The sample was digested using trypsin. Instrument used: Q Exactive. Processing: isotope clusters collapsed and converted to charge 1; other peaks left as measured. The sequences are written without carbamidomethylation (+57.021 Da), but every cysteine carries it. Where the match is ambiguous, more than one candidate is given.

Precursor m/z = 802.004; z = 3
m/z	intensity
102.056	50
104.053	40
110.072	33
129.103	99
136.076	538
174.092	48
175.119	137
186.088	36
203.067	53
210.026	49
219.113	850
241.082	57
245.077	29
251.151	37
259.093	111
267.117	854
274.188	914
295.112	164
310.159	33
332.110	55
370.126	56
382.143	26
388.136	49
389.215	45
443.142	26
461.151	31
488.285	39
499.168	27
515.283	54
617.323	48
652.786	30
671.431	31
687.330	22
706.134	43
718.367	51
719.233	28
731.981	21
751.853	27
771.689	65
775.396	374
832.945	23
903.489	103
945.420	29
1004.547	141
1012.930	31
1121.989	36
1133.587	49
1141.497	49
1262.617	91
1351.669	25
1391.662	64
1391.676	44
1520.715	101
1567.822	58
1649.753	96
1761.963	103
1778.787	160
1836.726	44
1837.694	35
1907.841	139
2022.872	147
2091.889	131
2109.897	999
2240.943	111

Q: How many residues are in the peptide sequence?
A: Residue count: 20.

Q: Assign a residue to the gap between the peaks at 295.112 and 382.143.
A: Gap: 87.031 | Match: serine (S) | Residue mass: 87.032

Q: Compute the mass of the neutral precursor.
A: Subtract 1.00728 from the m/z and multiply the result by 3: 2402.990 Da.

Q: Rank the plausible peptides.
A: YMSDEEEEEEETKGTEVDVR - 99%

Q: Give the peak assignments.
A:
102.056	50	immonium E
104.053	40	immonium M
110.072	33	?
129.103	99	?
136.076	538	immonium Y
174.092	48	?
175.119	137	y(1)
186.088	36	?
203.067	53	int. SD
210.026	49	?
219.113	850	?
241.082	57	int. EE-H2O
245.077	29	int. DE
251.151	37	?
259.093	111	int. EE
267.117	854	a(2)
274.188	914	y(2)
295.112	164	b(2)
310.159	33	?
332.110	55	int. SDE
370.126	56	int. EEE-H2O
382.143	26	b(3)
388.136	49	int. EEE
389.215	45	y(3)
443.142	26	?
461.151	31	int. SDEE
488.285	39	y(4)
499.168	27	?
515.283	54	?
617.323	48	y(5)
652.786	30	?
671.431	31	?
687.330	22	y(12)-H2O^2
706.134	43	?
718.367	51	y(6)
719.233	28	?
731.981	21	?
751.853	27	y(13)-H2O^2
771.689	65	?
775.396	374	y(7)
832.945	23	?
903.489	103	y(8)
945.420	29	y(16)-H2O^2
1004.547	141	y(9)
1012.930	31	?
1121.989	36	?
1133.587	49	y(10)
1141.497	49	?
1262.617	91	y(11)
1351.669	25	?
1391.662	64	y(12)
1391.676	44	?
1520.715	101	y(13)
1567.822	58	?
1649.753	96	y(14)
1761.963	103	?
1778.787	160	y(15)
1836.726	44	?
1837.694	35	?
1907.841	139	y(16)
2022.872	147	y(17)
2091.889	131	y(18)-H2O
2109.897	999	y(18)
2240.943	111	y(19)

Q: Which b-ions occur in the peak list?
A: b2 and b3.

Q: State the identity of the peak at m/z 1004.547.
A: mz=1004.547; ion=y(9); description=the last 9 residues (TKGTEVDVR), charge 1+

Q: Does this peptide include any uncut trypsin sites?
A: Cleavage was missed after K13, for a total of 1.